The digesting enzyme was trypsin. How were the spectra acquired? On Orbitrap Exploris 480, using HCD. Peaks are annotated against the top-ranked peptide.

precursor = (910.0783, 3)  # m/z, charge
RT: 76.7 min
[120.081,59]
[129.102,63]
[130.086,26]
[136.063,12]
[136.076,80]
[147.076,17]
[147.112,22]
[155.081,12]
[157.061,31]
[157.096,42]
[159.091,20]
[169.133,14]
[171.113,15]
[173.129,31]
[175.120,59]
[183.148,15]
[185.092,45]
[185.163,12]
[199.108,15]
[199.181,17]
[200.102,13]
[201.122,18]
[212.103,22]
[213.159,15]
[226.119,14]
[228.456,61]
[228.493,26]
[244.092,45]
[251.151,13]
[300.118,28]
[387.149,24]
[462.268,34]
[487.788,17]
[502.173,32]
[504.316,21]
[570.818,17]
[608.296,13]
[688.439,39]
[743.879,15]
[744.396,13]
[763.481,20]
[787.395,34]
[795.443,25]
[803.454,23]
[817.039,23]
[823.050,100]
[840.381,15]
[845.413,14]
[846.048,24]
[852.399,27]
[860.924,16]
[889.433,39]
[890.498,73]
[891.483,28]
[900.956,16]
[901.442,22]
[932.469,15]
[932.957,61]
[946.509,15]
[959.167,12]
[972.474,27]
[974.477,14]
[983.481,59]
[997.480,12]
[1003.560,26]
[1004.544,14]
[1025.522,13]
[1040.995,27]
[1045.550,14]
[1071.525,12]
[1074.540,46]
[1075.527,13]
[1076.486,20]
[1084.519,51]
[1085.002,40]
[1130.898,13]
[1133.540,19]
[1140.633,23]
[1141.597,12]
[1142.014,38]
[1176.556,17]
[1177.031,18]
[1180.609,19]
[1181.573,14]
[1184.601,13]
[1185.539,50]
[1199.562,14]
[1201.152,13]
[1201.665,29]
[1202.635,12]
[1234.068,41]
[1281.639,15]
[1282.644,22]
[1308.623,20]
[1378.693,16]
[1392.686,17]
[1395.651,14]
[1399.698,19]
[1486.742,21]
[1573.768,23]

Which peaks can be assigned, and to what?
F immonium	120.08
a2	147.08
b2-H2O	157.06
y1	175.12
b3-H2O	244.09
int PSD	300.12
int SPSD	387.15
y4	462.27
y10++	570.82
y6	688.44
y14++	743.88
y15++	787.40
y7	803.45
y24+++	823.05
y16-NH3++	852.40
y16++	860.92
y17++	889.43
y8	890.50
y18++	932.96
y19-H2O++	974.48
y19++	983.48
y9	1003.56
y20++	1041.00
y21++	1084.52
y10	1140.63
y22++	1142.01
y23-H2O++	1176.56
y23-NH3++	1177.03
y23++	1185.54
y24++	1234.07
y13	1399.70
y14	1486.74
y15	1573.77

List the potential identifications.
SSSPSDSDTSGFSSGSDHLSDLISSLR (confidence 0.99)